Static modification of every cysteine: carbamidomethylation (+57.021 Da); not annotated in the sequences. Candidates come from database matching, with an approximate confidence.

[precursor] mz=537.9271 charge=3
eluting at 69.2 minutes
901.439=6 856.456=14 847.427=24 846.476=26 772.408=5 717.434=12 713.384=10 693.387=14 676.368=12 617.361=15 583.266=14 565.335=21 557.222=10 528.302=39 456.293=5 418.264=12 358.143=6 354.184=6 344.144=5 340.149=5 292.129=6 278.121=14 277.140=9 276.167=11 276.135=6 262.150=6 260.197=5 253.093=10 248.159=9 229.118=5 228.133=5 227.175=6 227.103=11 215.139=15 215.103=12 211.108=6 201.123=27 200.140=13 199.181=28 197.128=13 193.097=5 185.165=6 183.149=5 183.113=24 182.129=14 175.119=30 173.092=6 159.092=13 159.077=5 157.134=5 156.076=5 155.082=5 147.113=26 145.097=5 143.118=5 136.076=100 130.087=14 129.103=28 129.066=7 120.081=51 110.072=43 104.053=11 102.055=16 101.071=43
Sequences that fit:
#1 AGPESDAQYQFTGIK, probability 0.99
PTMs: none | Formula: C71H106N18O25 | Calculated mass: 1610.7577 Da | Bond coverage: 8 of 14 | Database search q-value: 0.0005 | Protein: ATP synthase F(0) complex subunit k, mitochondrial (ATP5MK, Q96IX5) | Residues: 2-16 | Precursor neutral mass: 1610.759 Da
Assignments:
101.071 → a2
102.055 → E immonium
120.081 → F immonium
129.066 → b2
129.103 → y1-H2O
130.087 → y1-NH3
136.076 → Y immonium
147.113 → y1
201.123 → y4-NH3++
260.197 → y2
418.264 → y4
557.222 → b6
565.335 → y5
676.368 → y6-NH3
693.387 → y6
856.456 → y7

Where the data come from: The sample was taken from Homo sapiens. Experimental condition: material: tumor tissue; clinical group: papillary craniopharyngioma. The proteins were cleaved with trypsin. Instrument = Q Exactive Plus; fragmentation = HCD.